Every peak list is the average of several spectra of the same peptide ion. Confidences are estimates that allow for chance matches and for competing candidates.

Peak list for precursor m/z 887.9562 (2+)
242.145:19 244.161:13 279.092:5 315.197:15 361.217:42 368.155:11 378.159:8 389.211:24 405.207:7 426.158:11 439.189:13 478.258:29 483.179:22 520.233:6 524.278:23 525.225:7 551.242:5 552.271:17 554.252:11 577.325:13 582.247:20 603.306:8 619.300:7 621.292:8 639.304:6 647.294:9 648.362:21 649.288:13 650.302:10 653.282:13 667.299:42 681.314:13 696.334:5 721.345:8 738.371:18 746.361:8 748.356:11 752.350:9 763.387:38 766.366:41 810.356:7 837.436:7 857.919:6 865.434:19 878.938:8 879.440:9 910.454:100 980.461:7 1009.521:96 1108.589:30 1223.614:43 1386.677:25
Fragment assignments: 242.145 = b3 | 244.161 = y2 | 279.092 = int(YD) | 315.197 = y3 | 361.217 = a4 | 368.155 = int(GFY) | 378.159 = int(YDV) | 389.211 = b4 | 405.207 = int(AVYA) | 426.158 = int(FYD) | 478.258 = y4 | 483.179 = int(GFYD) | 524.278 = a5 | 525.225 = int(FYDV) | 552.271 = b5 | 577.325 = y5 | 603.306 = y11-H2O 2+ | 639.304 = a6 | 648.362 = y6 | 649.288 = b6-H2O | 650.302 = b6-H2O isotope | 667.299 = b6 | 738.371 = a7 | 746.361 = y7-NH3 | 748.356 = b7-H2O | 763.387 = y7 | 766.366 = b7 | 837.436 = a8 | 865.434 = b8 | 878.938 = prec-H2O 2+ | 879.440 = prec-H2O 2+ isotope | 910.454 = y8 | 1009.521 = y9 | 1108.589 = y10 | 1223.614 = y11 | 1386.677 = y12
Top candidate: ALGFYDVVFDAVYAPK 0.99
Theoretical neutral mass: 1773.8978 Da; Share of listed intensity explained: 85%

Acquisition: Sample source (organism): Zea mays. The fragmentation method was CID.